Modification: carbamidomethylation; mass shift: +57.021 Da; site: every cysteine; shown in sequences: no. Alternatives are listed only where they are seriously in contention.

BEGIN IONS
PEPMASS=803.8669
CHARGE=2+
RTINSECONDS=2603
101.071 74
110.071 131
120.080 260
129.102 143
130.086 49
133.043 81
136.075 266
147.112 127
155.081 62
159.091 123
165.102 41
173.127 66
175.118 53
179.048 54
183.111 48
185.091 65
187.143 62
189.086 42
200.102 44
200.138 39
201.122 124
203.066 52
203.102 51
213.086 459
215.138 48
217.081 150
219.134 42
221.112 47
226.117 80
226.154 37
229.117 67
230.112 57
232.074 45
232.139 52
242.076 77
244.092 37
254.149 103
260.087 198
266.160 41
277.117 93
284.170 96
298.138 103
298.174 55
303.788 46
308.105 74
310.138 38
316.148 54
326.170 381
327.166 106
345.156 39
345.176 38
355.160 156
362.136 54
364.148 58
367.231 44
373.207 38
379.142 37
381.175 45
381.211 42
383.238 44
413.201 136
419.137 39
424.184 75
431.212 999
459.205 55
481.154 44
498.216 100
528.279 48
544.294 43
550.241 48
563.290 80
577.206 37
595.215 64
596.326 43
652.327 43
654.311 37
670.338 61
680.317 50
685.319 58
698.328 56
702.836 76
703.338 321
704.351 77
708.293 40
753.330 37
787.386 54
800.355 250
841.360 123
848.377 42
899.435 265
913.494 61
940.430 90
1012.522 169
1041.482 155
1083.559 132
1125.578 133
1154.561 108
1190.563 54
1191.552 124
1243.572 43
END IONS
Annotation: y1 147.112, y2 284.170, y3 383.238, y8 899.435, y9 1012.522, y10 1083.559, b2 217.081, b3 364.148, b5 595.215, b6 708.293, y1-H2O 129.102, y1-NH3 130.086, y2-H2O 266.160, b5-H2O 577.206, a2 189.086, Imm-H 110.071, Imm-F 120.080, Imm-C(cam) 133.043
Top candidate: SEFCAIVGNMDVHK
Confidence: firm, 99%
Modifications: only the fixed ones | Formula: C68H107N19O22S2 | Theoretical neutral mass: 1605.7279 Da | Error: -5.4 ppm | Cleavages seen: 8 of 13 | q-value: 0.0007 | Precursor neutral mass: 1605.719 Da | Specificity: one end was not made by the enzyme

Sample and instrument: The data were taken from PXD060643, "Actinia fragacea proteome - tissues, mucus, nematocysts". The sample originates from Actinia fragacea. Recorded for this sample: extract: SDT buffer protein extract, trypsin digest. The sample was digested using trypsin. Peptides were fragmented with HCD and the spectra were recorded on Q Exactive HF.